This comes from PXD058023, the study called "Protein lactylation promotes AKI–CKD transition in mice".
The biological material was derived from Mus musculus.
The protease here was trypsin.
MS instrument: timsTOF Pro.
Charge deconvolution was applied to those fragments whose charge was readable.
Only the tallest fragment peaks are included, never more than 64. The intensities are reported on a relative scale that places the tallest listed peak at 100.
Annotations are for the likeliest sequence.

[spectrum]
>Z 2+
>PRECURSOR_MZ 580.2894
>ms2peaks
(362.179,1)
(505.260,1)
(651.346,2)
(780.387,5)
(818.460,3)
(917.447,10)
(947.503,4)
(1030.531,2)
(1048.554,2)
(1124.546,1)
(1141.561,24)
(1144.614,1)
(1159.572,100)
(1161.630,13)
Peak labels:
  651.346 y4+
  780.387 y5+ +E
  917.447 y6+ +H
  1030.531 y7+ +L
  362.179 b3-H2O+
  1159.572 parent+
Peptide call: ELHEK(hib)FDR
How sure: 0.35
Other candidates: none of these (confidence 0.65)
Neutral mass: 1158.564 Da